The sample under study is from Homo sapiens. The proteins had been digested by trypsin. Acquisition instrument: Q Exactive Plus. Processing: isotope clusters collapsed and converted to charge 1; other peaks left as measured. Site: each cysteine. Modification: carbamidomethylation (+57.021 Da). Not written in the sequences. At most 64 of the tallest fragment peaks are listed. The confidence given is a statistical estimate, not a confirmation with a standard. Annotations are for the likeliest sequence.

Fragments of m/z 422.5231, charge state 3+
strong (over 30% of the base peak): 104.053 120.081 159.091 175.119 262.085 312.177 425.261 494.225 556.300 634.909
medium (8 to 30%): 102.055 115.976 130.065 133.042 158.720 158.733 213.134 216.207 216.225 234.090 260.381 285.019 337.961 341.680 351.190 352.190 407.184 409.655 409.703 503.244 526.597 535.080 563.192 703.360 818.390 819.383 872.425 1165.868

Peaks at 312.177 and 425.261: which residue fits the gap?
They sit 113.084 apart, and that matches leucine or isoleucine (L/I) (residue mass 113.084).

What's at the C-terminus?
R (arginine).

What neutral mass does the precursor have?
1264.547 Da, found by subtracting 1.00728 from the m/z and multiplying the difference by 3.

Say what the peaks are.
{"175.119": "y1", "312.177": "y2", "425.261": "y3", "213.134": "y3 2+", "556.300": "y4", "703.360": "y5", "352.190": "y5 2+", "818.390": "y6", "409.703": "y6 2+", "262.085": "b2", "563.192": "b4", "494.225": "y7-NH3 2+", "133.042": "a1", "234.090": "a2", "104.053": "immonium M", "120.081": "immonium F", "159.091": "immonium W"}

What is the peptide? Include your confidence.
CTWDFMLHR
How sure: high

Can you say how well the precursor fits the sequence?
The calculated value is m/z 422.5233, and the resulting error is -0.5 ppm.

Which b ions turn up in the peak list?
b2 and b4.